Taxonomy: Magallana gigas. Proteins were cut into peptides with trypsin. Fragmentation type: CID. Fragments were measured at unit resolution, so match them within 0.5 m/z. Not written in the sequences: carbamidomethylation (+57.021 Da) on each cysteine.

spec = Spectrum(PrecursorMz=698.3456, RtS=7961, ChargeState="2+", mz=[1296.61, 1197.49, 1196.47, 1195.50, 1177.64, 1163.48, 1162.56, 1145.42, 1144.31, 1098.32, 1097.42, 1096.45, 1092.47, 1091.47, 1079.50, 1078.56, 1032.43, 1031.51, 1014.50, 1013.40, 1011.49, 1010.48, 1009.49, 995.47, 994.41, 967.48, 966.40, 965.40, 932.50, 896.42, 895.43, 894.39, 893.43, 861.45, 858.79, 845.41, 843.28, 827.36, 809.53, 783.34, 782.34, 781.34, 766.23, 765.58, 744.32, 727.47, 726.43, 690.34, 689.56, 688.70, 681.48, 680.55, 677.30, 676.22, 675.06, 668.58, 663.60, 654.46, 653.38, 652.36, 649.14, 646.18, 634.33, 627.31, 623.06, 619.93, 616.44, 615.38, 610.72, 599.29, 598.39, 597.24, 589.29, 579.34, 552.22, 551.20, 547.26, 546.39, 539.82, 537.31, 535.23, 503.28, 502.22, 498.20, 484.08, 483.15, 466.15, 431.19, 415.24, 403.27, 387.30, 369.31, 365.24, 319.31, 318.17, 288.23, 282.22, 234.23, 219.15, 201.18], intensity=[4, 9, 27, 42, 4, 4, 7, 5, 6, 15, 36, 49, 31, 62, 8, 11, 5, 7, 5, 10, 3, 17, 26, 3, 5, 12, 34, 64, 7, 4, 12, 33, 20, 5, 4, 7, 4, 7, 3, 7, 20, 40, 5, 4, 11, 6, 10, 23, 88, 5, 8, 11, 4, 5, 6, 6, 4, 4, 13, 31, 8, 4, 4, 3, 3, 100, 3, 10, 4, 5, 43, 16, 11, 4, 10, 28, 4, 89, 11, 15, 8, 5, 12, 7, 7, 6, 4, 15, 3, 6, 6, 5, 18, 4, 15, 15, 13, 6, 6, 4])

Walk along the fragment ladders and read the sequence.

Taking the precursor at m/z 698.3456 with its charge of 2+, we get a neutral mass of 1394.677 Da.

y ions, from the C-terminus, starting at water plus a proton (19.018):
y2 234.23: +215.21 = a gap that fits K/Q + S, or N + T (order open)
y3 365.24: +131.01 = M
y4 551.20: +185.96 = W
y5 652.36: +101.16 = T
y6 781.34: +128.98 = E
y7 894.39: +113.05 = L/I
y8 1009.49: +115.10 = D
y9 1096.45: +86.96 = S
y10 1195.50: +99.05 = V
y11 1296.61: +101.11 = T
Intact peptide (MH+) less the final y ion: 99.07 = V

b-ion series, N-terminus onward, starting at 1.007 (a proton):
b2 201.18: +200.17 = a gap that fits A + E, or L/I + S, or T + V (order open)
b ion 387.30: +186.12 = a gap that fits W, or A + D, or E + G, or S + V (order open)
b ion 502.22: +114.92 = D
b ion 615.38: +113.16 = L/I
b ion 744.32: +128.94 = E
b ion 845.41: +101.09 = T
b ion 1031.51: +186.10 = W
b ion 1162.56: +131.05 = M
Between the last b ion and the whole peptide (MH+ - H2O): 215.11 = a gap that fits K/Q + S, or N + T (order open)

Together the steps give VTVSDLETWM(215.21 Da), with each open stretch written as its mass. L stands for leucine or isoleucine, which have the same mass.

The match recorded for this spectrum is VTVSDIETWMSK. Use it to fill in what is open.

215.21 Da is SK, whose residues add up to 215.127.
Its calculated mass is 1394.675 Da, and the precursor gives 1394.677.

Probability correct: 0.99
Fragment matches: 201.18: b2, 234.23: y2, 282.22: b3-H2O, 365.24: y3, 369.31: b4-H2O, 387.30: b4, 502.22: b5, 503.28: b5 isotope, 539.82: y9-H2O²⁺, 551.20: y4, 552.22: y4 isotope, 589.29: y10-H2O²⁺, 597.24: b6-H2O, 598.39: y10²⁺, 615.38: b6, 616.44: b6 isotope, 634.33: y5-H2O, 652.36: y5, 653.38: y5 isotope, 689.56: precursor-H2O²⁺, 726.43: b7-H2O, 727.47: b7-H2O isotope, 744.32: b7, 781.34: y6, 782.34: y6 isotope, 827.36: b8-H2O, 845.41: b8, 894.39: y7, 895.43: y7 isotope, 1009.49: y8, 1010.48: y8 isotope, 1013.40: b9-H2O, 1014.50: b9-H2O isotope, 1031.51: b9, 1032.43: b9 isotope, 1078.56: y9-H2O, 1096.45: y9, 1097.42: y9 isotope, 1162.56: b10, 1163.48: b10 isotope, 1195.50: y10, 1196.47: y10 isotope, 1296.61: y11